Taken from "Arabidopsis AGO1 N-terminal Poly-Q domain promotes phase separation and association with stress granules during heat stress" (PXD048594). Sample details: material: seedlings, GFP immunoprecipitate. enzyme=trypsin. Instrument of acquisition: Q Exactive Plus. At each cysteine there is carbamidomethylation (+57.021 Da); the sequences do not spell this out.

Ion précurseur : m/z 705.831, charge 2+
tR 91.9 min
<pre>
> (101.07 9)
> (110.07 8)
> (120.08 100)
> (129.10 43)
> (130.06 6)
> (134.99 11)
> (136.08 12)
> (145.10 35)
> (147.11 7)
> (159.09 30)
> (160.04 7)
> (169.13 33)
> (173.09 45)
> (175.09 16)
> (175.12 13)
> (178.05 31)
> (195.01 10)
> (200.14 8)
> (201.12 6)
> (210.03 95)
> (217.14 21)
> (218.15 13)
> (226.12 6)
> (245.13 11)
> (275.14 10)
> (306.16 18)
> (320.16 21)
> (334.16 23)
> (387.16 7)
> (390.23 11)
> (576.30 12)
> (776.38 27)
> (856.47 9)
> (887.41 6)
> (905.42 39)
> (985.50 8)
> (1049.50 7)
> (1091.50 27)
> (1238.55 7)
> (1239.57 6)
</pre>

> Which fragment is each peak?
120.08 F immonium, 145.10 a2, 159.09 W immonium, 173.09 b2, 200.14 y2-H2O, 201.12 y2-NH3, 218.15 y2, 306.16 internal FW-CO, 320.16 b3, 334.16 internal FW, 390.23 y4, 576.30 y6, 776.38 y8, 887.41 y9-H2O, 905.42 y9, 1091.50 y10, 1238.55 y11

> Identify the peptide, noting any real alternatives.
{"TAFWEAEGETAKA": "99%"}

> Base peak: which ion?
The ion F immonium gives the peak at m/z 120.08; it corresponds to the immonium ion of phenylalanine.

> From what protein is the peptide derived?
Copper transport protein ATX1 (ATX1, Q94BT9), residues 64 to 76; it is shared, with other genes numbering 1.

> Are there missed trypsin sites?
1; cleavage was missed after K12.